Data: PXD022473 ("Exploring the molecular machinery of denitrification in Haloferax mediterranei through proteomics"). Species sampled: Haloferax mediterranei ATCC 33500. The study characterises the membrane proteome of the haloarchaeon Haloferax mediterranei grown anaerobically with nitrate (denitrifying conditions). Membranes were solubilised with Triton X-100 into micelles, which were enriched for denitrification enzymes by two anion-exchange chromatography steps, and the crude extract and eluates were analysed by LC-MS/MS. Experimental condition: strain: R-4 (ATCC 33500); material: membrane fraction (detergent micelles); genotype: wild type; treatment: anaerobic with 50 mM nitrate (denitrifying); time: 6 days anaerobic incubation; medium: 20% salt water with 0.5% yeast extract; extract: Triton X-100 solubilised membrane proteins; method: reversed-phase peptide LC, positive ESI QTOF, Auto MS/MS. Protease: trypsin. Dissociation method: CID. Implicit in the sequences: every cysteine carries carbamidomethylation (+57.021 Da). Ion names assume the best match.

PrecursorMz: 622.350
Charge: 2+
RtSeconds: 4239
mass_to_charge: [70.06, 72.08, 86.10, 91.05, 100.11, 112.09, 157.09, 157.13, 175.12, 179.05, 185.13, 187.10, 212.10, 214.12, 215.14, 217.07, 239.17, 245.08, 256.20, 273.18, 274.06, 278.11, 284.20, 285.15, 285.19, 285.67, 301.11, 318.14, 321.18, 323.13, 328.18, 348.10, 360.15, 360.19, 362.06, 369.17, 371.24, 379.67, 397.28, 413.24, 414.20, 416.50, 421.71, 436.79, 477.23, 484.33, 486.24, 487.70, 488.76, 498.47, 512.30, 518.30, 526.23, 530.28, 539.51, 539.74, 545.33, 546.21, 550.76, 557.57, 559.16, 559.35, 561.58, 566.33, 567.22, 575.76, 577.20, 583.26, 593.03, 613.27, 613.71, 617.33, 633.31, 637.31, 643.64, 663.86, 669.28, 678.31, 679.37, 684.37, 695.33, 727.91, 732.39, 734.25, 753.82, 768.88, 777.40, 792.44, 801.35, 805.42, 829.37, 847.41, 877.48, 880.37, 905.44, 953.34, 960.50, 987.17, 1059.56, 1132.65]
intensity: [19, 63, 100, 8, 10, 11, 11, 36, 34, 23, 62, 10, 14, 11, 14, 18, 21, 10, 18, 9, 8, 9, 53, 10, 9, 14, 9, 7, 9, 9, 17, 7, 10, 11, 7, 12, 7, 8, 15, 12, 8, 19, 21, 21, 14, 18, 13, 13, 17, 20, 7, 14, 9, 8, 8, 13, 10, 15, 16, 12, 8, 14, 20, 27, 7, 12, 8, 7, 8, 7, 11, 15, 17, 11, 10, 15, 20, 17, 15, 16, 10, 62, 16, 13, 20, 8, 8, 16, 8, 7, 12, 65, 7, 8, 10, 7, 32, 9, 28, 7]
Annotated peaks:
* 175.12 = y1 +R
* 518.30 = y4 +ETL
* 633.31 = y5 +D
* 732.39 = y6 +V
* 847.41 = y7 +D
* 960.50 = y8 +L
* 1059.56 = y9 +V
* 530.28 = y9 2+
* 185.13 = b2 +AL
* 284.20 = b3 +V
* 397.28 = b4 +L
* 512.30 = b5 +D
* 371.24 = y3-H2O
* 157.13 = a2
* 256.20 = a3
* 328.18 = int(VLD)
* 72.08 = imm V
* 86.10 = imm L/I
* 112.09 = imm R-NH3
Sequence: ALVLDVDETLR
Reliability: 99%
Mods: none; Calculated monoisotopic mass: 1242.6820 Da; Share of listed intensity explained: 37%; Backbone bonds with an ion: 7 of 10; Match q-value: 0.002; Organism: Haloferax mediterranei; Measured neutral mass: 1242.685 Da